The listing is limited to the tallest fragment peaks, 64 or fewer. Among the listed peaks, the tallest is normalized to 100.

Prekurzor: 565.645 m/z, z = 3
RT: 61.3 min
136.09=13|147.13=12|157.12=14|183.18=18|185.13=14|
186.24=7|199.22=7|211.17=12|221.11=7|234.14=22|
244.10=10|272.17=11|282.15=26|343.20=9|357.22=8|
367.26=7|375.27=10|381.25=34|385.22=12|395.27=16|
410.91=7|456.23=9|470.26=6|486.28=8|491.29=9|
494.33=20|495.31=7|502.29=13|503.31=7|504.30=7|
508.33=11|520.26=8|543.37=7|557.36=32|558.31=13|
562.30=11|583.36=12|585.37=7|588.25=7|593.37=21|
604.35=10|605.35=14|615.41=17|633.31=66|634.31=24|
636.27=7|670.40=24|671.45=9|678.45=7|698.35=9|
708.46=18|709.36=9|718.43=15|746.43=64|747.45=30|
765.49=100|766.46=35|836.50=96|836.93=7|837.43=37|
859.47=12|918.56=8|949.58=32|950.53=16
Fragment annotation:
147.13	y(1)
234.14	y(2)
381.25	y(3)
494.33	y(4)
593.37	y(5)
708.46	y(6)
765.49	y(7)
836.50	y(8)
949.58	y(9)
221.11	b(2)
562.30	b(5)
633.31	b(6)
746.43	b(7)
859.47	b(8)
605.35	a(6)
718.43	a(7)
136.09	imm(Y)
495.31	y(4) M+1
634.31	b(6) M+1
709.36	y(6) M+1
950.53	y(9) M+1
Possible sequences:
1. YGMPIAILAGDVLFSK 99%
Modifications: none
Monoisotopic mass: 1693.9113 Da
Explained intensity: 53%
Bonds covered: 12 of 15
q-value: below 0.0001
Protein match: Polyprenyl synthetase (Nmar_0312, A9A424)
Protein positions: 100-115
Neutral mass: 1693.913 Da
Stretches of unproven order: Y1-G2, M3-I5

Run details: Biological source: Nitrosopumilus maritimus SCM1. Mid-exponential cells; proteins extracted by modified bead-beating method, trypsin digested; LC-MS/MS on Dionex nanoLC coupled to Thermo Orbitrap Fusion. Sample conditions: strain: SCM1; material: whole cells; medium: trace metal clean medium with 1 mM ammonia. The sample was digested using trypsin. MS instrument: Orbitrap Fusion. Low-resolution MS/MS; allow 0.5 m/z on fragment masses.